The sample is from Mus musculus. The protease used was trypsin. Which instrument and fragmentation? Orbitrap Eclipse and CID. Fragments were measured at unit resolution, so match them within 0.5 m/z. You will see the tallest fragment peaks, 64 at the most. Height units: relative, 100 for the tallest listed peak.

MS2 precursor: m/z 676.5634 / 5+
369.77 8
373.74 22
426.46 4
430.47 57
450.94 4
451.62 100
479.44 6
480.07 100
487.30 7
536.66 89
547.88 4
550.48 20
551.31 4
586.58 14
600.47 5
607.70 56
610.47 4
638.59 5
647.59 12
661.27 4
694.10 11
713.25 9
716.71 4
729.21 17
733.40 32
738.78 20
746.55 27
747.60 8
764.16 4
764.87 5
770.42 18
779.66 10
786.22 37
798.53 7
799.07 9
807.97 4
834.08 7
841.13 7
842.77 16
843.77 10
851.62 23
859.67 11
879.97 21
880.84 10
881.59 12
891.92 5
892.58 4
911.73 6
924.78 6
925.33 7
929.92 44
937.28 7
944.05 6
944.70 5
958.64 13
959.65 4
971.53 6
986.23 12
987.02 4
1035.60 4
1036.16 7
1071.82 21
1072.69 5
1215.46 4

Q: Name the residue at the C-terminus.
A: Lysine [K].

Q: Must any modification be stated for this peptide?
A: Yes, it carries a TMTpro tag on the N-terminus and a TMTpro tag on K25.

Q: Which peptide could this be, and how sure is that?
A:
1) (+304.21)-AGDVVLVIPFQNPEEQDEGWLMGVK(+304.21), very high

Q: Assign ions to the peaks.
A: 480.07 b7++, 451.62 y1+, 536.66 b8++, 430.47 b6++, 607.70 y3+, 746.55 b5+, 851.62 y5+, 1071.82 b8+, 738.78 y4+, 550.48 y2+, 958.64 b7+, 647.59 b4+, 859.67 b6+, 779.66 b12++, 747.60 b5+ isotope, 798.53 y11++, 911.73 y13++, 1072.69 b8+ isotope, 959.65 b7+ isotope, 551.31 y2+ isotope, 426.46 y5++

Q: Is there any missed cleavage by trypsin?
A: None.

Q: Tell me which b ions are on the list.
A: b4, b5, b6, b7, b8 and b12.

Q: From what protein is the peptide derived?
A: Myc box-dependent-interacting protein 1 (Bin1, O08539), residues 538 to 562.

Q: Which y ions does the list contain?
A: y1, y2, y3, y4, y5, y11 and y13.